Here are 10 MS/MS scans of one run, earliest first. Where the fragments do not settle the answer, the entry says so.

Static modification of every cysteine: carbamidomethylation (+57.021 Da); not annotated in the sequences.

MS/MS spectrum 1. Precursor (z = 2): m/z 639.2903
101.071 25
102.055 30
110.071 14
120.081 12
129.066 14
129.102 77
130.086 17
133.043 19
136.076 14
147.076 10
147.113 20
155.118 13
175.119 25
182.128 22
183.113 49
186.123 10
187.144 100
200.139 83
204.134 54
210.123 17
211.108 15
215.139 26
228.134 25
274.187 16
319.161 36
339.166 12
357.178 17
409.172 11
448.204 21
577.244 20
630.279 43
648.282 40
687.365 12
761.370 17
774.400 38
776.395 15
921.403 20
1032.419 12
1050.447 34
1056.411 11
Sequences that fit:
  QVECLAEEN(+0.98)GK (prob. 99%)
Marked peaks:
101.071 25 a1
102.055 30 imm(E)
110.071 14 unknown
120.081 12 unknown
129.066 14 unknown
129.102 77 y1-H2O
130.086 17 y1-NH3
133.043 19 imm(C(cam))
136.076 14 unknown
147.076 10 unknown
147.113 20 y1
155.118 13 unknown
175.119 25 unknown
182.128 22 unknown
183.113 49 unknown
186.123 10 y2-H2O
187.144 100 unknown
200.139 83 a2
204.134 54 y2
210.123 17 b2-H2O
211.108 15 b2-NH3
215.139 26 unknown
228.134 25 b2
274.187 16 unknown
319.161 36 y3
339.166 12 b3-H2O
357.178 17 b3
409.172 11 unknown
448.204 21 y4
577.244 20 y5
630.279 43 unknown
648.282 40 y6
687.365 12 unknown
761.370 17 y7
774.400 38 unknown
776.395 15 unknown
921.403 20 y8
1032.419 12 y9-H2O
1050.447 34 y9
1056.411 11 unknown

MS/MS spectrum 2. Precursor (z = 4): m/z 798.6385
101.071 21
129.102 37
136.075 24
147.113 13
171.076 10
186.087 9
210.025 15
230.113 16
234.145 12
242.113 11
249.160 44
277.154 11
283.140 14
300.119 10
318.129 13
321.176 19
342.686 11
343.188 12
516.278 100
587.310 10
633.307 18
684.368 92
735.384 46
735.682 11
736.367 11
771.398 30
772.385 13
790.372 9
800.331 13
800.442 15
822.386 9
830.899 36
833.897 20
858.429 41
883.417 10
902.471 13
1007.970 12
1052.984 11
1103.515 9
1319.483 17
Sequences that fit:
  STELKTEIKEEEDQPSTSATQSSPAPGQSK selected as M+1 (prob. 90%)
Marked peaks:
101.071 21 imm(Q)
129.102 37 y1-H2O
136.075 24 unknown
147.113 13 y1
171.076 10 b2-H2O
186.087 9 internal GQ
210.025 15 unknown
230.113 16 internal TQ
234.145 12 y2
242.113 11 unknown
249.160 44 unknown
277.154 11 unknown
283.140 14 internal PGQ
300.119 10 b3-H2O
318.129 13 b3
321.176 19 unknown
342.686 11 y7^2
343.188 12 y7^2 iso1
516.278 100 y5
587.310 10 y6
633.307 18 unknown
684.368 92 y7
735.384 46 unknown
735.682 11 b20^3
736.367 11 unknown
771.398 30 y8
772.385 13 unknown
790.372 9 unknown
800.331 13 unknown
800.442 15 unknown
822.386 9 b14-NH3^2
830.899 36 b14^2
833.897 20 unknown
858.429 41 y9
883.417 10 unknown
902.471 13 b8
1007.970 12 b18-H2O^2
1052.984 11 unknown
1103.515 9 unknown
1319.483 17 unknown

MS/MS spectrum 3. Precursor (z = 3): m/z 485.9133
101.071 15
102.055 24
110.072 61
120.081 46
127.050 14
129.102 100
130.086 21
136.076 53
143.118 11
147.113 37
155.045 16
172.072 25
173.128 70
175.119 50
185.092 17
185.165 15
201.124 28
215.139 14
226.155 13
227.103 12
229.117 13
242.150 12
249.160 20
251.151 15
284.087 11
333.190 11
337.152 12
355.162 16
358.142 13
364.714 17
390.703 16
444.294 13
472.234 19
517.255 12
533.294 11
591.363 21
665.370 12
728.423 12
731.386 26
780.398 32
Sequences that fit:
  GNEVLYN(+0.98)GFTGRK (prob. 90%)
Marked peaks:
101.071 15 unknown
102.055 24 imm(E)
110.072 61 unknown
120.081 46 imm(F)
127.050 14 unknown
129.102 100 y1-H2O
130.086 21 y1-NH3
136.076 53 imm(Y)
143.118 11 unknown
147.113 37 y1
155.045 16 b2-NH3
172.072 25 b2
173.128 70 unknown
175.119 50 unknown
185.092 17 unknown
185.165 15 unknown
201.124 28 unknown
215.139 14 unknown
226.155 13 unknown
227.103 12 unknown
229.117 13 unknown
242.150 12 unknown
249.160 20 unknown
251.151 15 unknown
284.087 11 b3-NH3
333.190 11 y6^2
337.152 12 unknown
355.162 16 unknown
358.142 13 unknown
364.714 17 unknown
390.703 16 y7^2
444.294 13 unknown
472.234 19 y8^2
517.255 12 unknown
533.294 11 unknown
591.363 21 unknown
665.370 12 y6
728.423 12 unknown
731.386 26 unknown
780.398 32 y7

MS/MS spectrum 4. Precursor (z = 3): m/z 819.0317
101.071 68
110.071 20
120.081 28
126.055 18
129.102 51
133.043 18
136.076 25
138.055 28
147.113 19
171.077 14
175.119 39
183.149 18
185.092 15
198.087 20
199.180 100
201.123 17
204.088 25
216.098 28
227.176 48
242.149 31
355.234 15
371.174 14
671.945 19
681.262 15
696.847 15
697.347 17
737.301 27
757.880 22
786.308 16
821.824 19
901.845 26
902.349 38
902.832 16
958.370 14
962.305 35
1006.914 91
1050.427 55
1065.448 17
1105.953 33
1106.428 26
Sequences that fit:
  LLQSPLCAGCSSDKQQCWCR selected as M+1 (prob. 90%)
Marked peaks:
101.071 68 imm(Q)
110.071 20 unknown
120.081 28 unknown
126.055 18 unknown
129.102 51 unknown
133.043 18 imm(C(cam))
136.076 25 unknown
138.055 28 unknown
147.113 19 unknown
171.077 14 unknown
175.119 39 y1
183.149 18 unknown
185.092 15 internal SP
198.087 20 internal QS-H2O
199.180 100 a2
201.123 17 unknown
204.088 25 unknown
216.098 28 internal QS
227.176 48 b2
242.149 31 internal LQ
355.234 15 b3
371.174 14 internal PLC
671.945 19 unknown
681.262 15 y4
696.847 15 unknown
697.347 17 unknown
737.301 27 unknown
757.880 22 unknown
786.308 16 y12^2
821.824 19 y13^2
901.845 26 y14^2
902.349 38 y14^2 iso1
902.832 16 unknown
958.370 14 unknown
962.305 35 unknown
1006.914 91 y16^2
1050.427 55 y17^2
1065.448 17 unknown
1105.953 33 y18-NH3^2
1106.428 26 unknown

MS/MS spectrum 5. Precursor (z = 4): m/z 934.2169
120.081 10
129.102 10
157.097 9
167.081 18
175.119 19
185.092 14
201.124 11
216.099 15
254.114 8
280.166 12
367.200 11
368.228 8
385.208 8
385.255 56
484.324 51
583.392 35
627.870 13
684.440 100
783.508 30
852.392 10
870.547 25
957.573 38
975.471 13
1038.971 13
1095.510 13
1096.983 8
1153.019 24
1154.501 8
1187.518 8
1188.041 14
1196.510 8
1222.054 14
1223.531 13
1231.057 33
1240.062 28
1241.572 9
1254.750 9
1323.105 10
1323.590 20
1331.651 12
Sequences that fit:
  NTAAEEHVAQGDATLEHSTNLDSSPSLSSVTVVPLR selected as M+1 (prob. 90%)
Marked peaks:
120.081 10 unknown
129.102 10 unknown
157.097 9 internal SP-CO
167.081 18 internal SP-H2O
175.119 19 y1
185.092 14 internal SP
201.124 11 internal SL
216.099 15 b2
254.114 8 unknown
280.166 12 unknown
367.200 11 unknown
368.228 8 y3-NH3
385.208 8 internal SPSL
385.255 56 y3
484.324 51 y4
583.392 35 y5
627.870 13 y12^2
684.440 100 y6
783.508 30 y7
852.392 10 b8
870.547 25 y8
957.573 38 y9
975.471 13 unknown
1038.971 13 b20^2
1095.510 13 b21^2
1096.983 8 unknown
1153.019 24 b22^2
1154.501 8 unknown
1187.518 8 b23-H2O^2
1188.041 14 unknown
1196.510 8 unknown
1222.054 14 unknown
1223.531 13 b12
1231.057 33 b24-H2O^2
1240.062 28 b24^2
1241.572 9 unknown
1254.750 9 y12
1323.105 10 b26-H2O^2
1323.590 20 b26-NH3^2
1331.651 12 unknown

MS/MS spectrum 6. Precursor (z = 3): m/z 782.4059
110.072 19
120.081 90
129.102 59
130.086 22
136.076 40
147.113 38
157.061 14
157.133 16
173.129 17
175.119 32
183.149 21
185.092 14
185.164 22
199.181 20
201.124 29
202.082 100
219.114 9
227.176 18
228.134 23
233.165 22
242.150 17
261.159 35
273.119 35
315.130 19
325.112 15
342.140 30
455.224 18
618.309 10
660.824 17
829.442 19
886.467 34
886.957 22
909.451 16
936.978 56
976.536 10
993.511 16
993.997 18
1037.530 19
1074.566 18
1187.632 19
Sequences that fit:
  SNASLTNNQN(+0.98)LIQSLKEDLNK (prob. 40%)
  SNASLTNN(+0.98)QNLIQSLKEDLNK (prob. 35%)
  SNASLTNNQ(+0.98)NLIQSLKEDLNK (prob. 15%)
Localization is not certain.
Marked peaks (best match):
110.072 19 unknown
120.081 90 unknown
129.102 59 y1-H2O
130.086 22 y1-NH3
136.076 40 unknown
147.113 38 y1
157.061 14 unknown
157.133 16 unknown
173.129 17 internal SL-CO
175.119 32 unknown
183.149 21 unknown
185.092 14 unknown
185.164 22 unknown
199.181 20 internal LI-CO
201.124 29 internal SL
202.082 100 b2
219.114 9 unknown
227.176 18 internal LI
228.134 23 internal LN
233.165 22 unknown
242.150 17 internal IQ
261.159 35 y2
273.119 35 b3
315.130 19 unknown
325.112 15 unknown
342.140 30 b4-H2O
455.224 18 b5-H2O
618.309 10 y5
660.824 17 unknown
829.442 19 y14^2
886.467 34 y15^2
886.957 22 unknown
909.451 16 unknown
936.978 56 y16^2
976.536 10 unknown
993.511 16 y17^2
993.997 18 unknown
1037.530 19 unknown
1074.566 18 y9
1187.632 19 unknown

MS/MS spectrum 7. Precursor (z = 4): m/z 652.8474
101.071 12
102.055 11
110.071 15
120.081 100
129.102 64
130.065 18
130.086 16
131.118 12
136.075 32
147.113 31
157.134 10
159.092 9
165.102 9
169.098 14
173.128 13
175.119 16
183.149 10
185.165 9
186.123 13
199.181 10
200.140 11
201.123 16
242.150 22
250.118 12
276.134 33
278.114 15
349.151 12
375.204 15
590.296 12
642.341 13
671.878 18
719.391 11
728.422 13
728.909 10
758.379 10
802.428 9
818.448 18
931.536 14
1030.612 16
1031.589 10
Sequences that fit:
  IQNYAPAFTM(+15.99)LGYLNEHLQLKK (prob. 90%)
Marked peaks:
101.071 12 imm(Q)
102.055 11 imm(E)
110.071 15 imm(H)
120.081 100 imm(F)
129.102 64 y1-H2O
130.065 18 unknown
130.086 16 y1-NH3
131.118 12 unknown
136.075 32 imm(Y)
147.113 31 y1
157.134 10 unknown
159.092 9 unknown
165.102 9 unknown
169.098 14 unknown
173.128 13 unknown
175.119 16 unknown
183.149 10 unknown
185.165 9 unknown
186.123 13 unknown
199.181 10 unknown
200.140 11 unknown
201.123 16 unknown
242.150 22 b2
250.118 12 unknown
276.134 33 unknown
278.114 15 unknown
349.151 12 internal NYA
375.204 15 unknown
590.296 12 b5
642.341 13 unknown
671.878 18 y11^2
719.391 11 unknown
728.422 13 y12^2
728.909 10 unknown
758.379 10 b7
802.428 9 unknown
818.448 18 unknown
931.536 14 unknown
1030.612 16 unknown
1031.589 10 unknown

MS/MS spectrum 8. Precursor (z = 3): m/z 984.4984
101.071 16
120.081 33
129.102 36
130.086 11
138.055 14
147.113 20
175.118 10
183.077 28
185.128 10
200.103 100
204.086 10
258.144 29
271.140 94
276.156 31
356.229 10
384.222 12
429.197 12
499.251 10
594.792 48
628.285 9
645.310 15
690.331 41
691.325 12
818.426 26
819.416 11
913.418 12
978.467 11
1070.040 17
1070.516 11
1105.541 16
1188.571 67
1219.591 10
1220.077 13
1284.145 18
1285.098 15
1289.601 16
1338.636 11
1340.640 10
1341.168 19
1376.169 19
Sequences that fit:
  AQALEDLAGFKELFQTPGTDKPTTDEK selected as M+1 (prob. 90%)
Marked peaks:
101.071 16 imm(Q)
120.081 33 imm(F)
129.102 36 y1-H2O
130.086 11 y1-NH3
138.055 14 unknown
147.113 20 y1
175.118 10 unknown
183.077 28 b2-NH3
185.128 10 internal AL
200.103 100 b2
204.086 10 unknown
258.144 29 y2-H2O
271.140 94 b3
276.156 31 y2
356.229 10 a4
384.222 12 b4
429.197 12 internal ALED
499.251 10 internal PGTDK
594.792 48 y11^2
628.285 9 b6
645.310 15 y12^2
690.331 41 y6
691.325 12 unknown
818.426 26 y7
819.416 11 unknown
913.418 12 unknown
978.467 11 prec-NH3^3
1070.040 17 y19^2
1070.516 11 unknown
1105.541 16 y20^2
1188.571 67 y11
1219.591 10 y22^2
1220.077 13 unknown
1284.145 18 y23^2
1285.098 15 unknown
1289.601 16 y12
1338.636 11 unknown
1340.640 10 unknown
1341.168 19 unknown
1376.169 19 y25^2

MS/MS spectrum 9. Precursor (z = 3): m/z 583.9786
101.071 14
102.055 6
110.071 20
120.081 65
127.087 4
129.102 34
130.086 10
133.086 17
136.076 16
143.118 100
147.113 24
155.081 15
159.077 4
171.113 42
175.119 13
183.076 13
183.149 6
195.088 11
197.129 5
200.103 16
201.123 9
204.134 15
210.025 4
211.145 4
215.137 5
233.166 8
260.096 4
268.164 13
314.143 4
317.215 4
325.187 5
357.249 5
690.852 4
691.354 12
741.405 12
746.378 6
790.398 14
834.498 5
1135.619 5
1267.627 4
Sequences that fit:
  AVAQNMDSVFKELLGK (prob. 90%)
Marked peaks:
101.071 14 imm(Q)
102.055 6 imm(E)
110.071 20 unknown
120.081 65 imm(F)
127.087 4 unknown
129.102 34 y1-H2O
130.086 10 y1-NH3
133.086 17 unknown
136.076 16 unknown
143.118 100 a2
147.113 24 y1
155.081 15 unknown
159.077 4 unknown
171.113 42 b2
175.119 13 unknown
183.076 13 unknown
183.149 6 unknown
195.088 11 unknown
197.129 5 unknown
200.103 16 unknown
201.123 9 unknown
204.134 15 y2
210.025 4 unknown
211.145 4 unknown
215.137 5 unknown
233.166 8 unknown
260.096 4 unknown
268.164 13 unknown
314.143 4 internal AQN
317.215 4 y3
325.187 5 unknown
357.249 5 unknown
690.852 4 y12^2
691.354 12 unknown
741.405 12 unknown
746.378 6 y13-NH3^2
790.398 14 y14^2
834.498 5 y7
1135.619 5 y10
1267.627 4 unknown

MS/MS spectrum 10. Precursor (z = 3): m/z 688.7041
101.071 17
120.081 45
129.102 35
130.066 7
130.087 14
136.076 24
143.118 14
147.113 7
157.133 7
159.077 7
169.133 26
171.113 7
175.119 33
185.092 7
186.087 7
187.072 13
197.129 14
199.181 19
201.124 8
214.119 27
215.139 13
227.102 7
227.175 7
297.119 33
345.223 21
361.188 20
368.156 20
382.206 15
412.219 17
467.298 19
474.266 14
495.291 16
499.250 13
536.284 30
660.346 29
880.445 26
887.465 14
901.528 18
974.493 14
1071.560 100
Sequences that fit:
  EGQALPVAGGLPSNLWEGLR (prob. 99%)
Marked peaks:
101.071 17 imm(Q)
120.081 45 unknown
129.102 35 unknown
130.066 7 unknown
130.087 14 unknown
136.076 24 unknown
143.118 14 internal VA-CO
147.113 7 unknown
157.133 7 unknown
159.077 7 a2
169.133 26 internal PV-CO
171.113 7 internal VA
175.119 33 y1
185.092 7 internal PS
186.087 7 internal GQ
187.072 13 b2
197.129 14 internal PV
199.181 19 unknown
201.124 8 unknown
214.119 27 unknown
215.139 13 unknown
227.102 7 unknown
227.175 7 unknown
297.119 33 b3-H2O
345.223 21 y3
361.188 20 unknown
368.156 20 b4-H2O
382.206 15 internal PVAGG
412.219 17 internal LPSN
467.298 19 unknown
474.266 14 y4
495.291 16 internal PVAGGL
499.250 13 b5
536.284 30 y9^2
660.346 29 y5
880.445 26 b10
887.465 14 y7
901.528 18 unknown
974.493 14 y8
1071.560 100 y9

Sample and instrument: The sample was obtained from Homo sapiens. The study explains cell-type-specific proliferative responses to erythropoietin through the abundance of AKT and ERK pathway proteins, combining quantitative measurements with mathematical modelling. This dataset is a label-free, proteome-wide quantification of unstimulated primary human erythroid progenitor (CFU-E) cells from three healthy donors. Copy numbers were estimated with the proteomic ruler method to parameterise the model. The sample: strain: primary erythroid progenitor (CFU-E) cells; material: whole cell lysate; clinical group: healthy donor; treatment: unstimulated, growth factor deprived; method: label-free LC-MS/MS, Q Exactive. Proteins were subjected to digestion with trypsin. Ion dissociation was performed by HCD.